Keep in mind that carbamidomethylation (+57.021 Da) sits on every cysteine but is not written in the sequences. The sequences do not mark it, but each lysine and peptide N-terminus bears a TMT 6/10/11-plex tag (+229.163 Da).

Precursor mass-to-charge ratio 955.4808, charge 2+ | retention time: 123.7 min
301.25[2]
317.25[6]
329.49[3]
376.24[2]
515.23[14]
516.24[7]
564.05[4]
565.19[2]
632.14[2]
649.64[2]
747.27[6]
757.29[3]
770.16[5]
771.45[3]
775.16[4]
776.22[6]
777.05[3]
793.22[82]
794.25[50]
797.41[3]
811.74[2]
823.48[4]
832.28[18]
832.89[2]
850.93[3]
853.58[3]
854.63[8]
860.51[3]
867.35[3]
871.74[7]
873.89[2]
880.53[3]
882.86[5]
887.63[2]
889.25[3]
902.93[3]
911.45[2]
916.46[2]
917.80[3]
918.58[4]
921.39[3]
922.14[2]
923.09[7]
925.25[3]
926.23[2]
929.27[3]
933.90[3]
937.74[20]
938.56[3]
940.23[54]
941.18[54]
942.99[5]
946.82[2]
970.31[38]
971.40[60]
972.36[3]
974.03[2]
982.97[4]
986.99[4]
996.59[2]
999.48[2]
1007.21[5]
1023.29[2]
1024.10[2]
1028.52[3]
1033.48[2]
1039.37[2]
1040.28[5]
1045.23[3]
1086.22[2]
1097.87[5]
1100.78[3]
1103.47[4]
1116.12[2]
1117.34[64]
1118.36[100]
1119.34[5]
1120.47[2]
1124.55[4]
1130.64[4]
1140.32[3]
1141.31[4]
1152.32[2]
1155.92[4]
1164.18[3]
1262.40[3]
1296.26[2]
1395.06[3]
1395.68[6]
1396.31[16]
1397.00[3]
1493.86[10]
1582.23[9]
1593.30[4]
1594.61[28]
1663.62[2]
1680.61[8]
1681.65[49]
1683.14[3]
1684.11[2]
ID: VWPGTTVFPDYTSPN (99%)
Monoisotopic mass: 1908.9461 Da; Mass error: +0.5 ppm; Share of listed intensity explained: 36%; Backbone bonds with an ion: 6 of 14; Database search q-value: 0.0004; Protein match: Sucrase-isomaltase, intestinal (Mgam, A0A571BF69); Species: Mus musculus
Labelled peaks:
301.25: a1
515.23: b2
564.05: y5-NH3
775.16: y7-H2O
776.22: y7-NH3
777.05: y7-NH3 isotope
793.22: y7
794.25: y7 isotope
940.23: y8
970.31: b7
1039.37: y9
1117.34: b8
1140.32: y10
1395.68: y13
1680.61: b13

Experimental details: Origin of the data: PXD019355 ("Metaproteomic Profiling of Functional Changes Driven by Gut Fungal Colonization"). The sample was prepared from Mus musculus. The sample: material: jejunal tissue. Digestion enzyme: trypsin. Fragment spectra were generated by CID and measured on Orbitrap Fusion Lumos. Fragment tolerance: 0.5 m/z.